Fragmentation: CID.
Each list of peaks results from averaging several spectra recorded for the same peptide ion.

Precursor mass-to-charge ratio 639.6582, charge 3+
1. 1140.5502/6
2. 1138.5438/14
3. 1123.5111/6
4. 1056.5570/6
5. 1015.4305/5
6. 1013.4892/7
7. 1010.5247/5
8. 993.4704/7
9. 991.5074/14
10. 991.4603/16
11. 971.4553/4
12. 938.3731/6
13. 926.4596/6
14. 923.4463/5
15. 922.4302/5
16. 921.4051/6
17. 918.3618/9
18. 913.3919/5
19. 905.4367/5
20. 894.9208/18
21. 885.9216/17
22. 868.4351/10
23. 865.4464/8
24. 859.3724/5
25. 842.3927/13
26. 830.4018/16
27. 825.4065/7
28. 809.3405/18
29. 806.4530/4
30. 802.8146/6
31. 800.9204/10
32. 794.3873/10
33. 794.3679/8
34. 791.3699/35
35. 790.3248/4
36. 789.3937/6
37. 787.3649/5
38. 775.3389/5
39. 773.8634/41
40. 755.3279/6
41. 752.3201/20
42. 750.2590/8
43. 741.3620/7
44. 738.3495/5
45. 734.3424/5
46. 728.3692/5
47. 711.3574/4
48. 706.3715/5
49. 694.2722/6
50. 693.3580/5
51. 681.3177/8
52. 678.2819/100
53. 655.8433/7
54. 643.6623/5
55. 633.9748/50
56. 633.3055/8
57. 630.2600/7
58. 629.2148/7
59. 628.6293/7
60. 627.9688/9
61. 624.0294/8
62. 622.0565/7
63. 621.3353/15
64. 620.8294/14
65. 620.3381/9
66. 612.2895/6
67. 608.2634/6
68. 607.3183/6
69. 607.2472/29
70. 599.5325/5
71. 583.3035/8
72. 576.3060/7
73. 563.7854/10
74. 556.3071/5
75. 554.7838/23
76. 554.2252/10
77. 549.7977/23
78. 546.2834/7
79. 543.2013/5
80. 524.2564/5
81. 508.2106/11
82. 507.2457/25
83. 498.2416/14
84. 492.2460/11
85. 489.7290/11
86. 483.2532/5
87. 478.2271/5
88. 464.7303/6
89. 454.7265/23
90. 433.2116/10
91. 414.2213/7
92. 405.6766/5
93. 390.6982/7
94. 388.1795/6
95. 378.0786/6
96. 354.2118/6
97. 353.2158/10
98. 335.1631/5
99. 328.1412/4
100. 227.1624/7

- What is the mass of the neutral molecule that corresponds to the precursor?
  1915.953 Da, obtained as 3 × (m/z − 1.00728).

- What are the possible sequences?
  KELPSHSFSIIAEEDSK 0.99

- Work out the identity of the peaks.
  678.2819 = y6 | 633.9748 = precursor-NH3 3+ | 773.8634 = y14 2+ | 791.3699 = y7 | 607.2472 = y5 | 507.2457 = b9 2+ | 454.7265 = b8-H2O 2+ | 554.7838 = b10-H2O 2+ | 894.9208 = y16 2+ | 885.9216 = b16 2+ | 830.4018 = y15 2+ | 621.3353 = b11 2+ 2nd isotope | 498.2416 = b9-H2O 2+ | 1138.5438 = y10 | 991.5074 = y9 | 620.8294 = b11 2+ isotope | 842.3927 = b15 2+ | 353.2158 = b3-H2O | 563.7854 = b10 2+ | 620.3381 = b11 2+ | 1013.4892 = b9 | 655.8433 = b12 2+ | 926.4596 = b8 | 711.3574 = b13-H2O 2+

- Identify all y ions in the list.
  y5, y6, y7, y9, y10, y14, y15 and y16.

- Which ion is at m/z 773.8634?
  At m/z 773.8634: y14 2+, corresponding to the last 14 residues (PSHSFSIIAEEDSK), charge 2+.